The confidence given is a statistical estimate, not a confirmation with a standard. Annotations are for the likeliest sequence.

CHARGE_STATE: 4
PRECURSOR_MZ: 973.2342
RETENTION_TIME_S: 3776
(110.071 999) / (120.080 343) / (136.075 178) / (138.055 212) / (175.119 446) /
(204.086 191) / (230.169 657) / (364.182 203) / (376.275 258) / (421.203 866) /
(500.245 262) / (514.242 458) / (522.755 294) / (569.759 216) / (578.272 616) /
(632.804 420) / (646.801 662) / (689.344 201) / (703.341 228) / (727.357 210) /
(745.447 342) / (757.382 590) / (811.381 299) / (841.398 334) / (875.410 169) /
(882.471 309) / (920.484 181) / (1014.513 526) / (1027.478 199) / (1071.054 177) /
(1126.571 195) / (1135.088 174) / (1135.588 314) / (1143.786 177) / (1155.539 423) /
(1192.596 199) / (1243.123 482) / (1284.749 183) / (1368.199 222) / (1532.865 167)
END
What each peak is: 175.119 [y(1) +R], 757.382 [y(6)], 1284.749 [y(9) +GLK[TMT6plex]], 1532.865 [y(11) +FT], 920.484 [y(13)²⁺ +FC[Carbamidomethyl]], 1014.513 [y(15)²⁺ +GM], 1071.054 [y(16)²⁺ +I], 1135.088 [y(17)²⁺ +Q], 1192.596 [y(18)²⁺ +D], 1243.123 [y(19)²⁺ +T], 1368.199 [y(21)²⁺ +HI], 727.357 [b(5)], 364.182 [b(5)²⁺], 841.398 [b(6) +N], 421.203 [b(6)²⁺], 1027.478 [b(7) +W], 514.242 [b(7)²⁺], 1155.539 [b(8) +Q], 578.272 [b(8)²⁺], 646.801 [b(9)²⁺ +H], 703.341 [b(10)²⁺ +I], 811.381 [b(12)²⁺ +TD], 875.410 [b(13)²⁺ +Q], 1126.571 [y(17)-NH3²⁺], 569.759 [b(8)-NH3²⁺], 110.071 [immonium H], 120.080 [immonium F], 230.169 [cleaved tag], 1135.588 [y(17)²⁺ isotope]
Assignment: [TMT6plex]-EGSSHNWQHITDQIGMFC[Carbamidomethyl]FTGLK[TMT6plex]PEQVER (near certain)
Molecular formula: C165[13C]8H263N45[15N]2O51S2
Monoisotopic mass: 3888.9082 Da
Precursor mass error: -0.1 ppm
Matched intensity: 79%
Cleavages seen: 15 of 28

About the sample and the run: The specimen is from Mus musculus. Sample conditions: strain: C57BL/6N; sex: male and female mixed in TMT set. Enzyme used for proteolysis: trypsin. Instrument: Orbitrap Exploris 240 (fragmentation by HCD).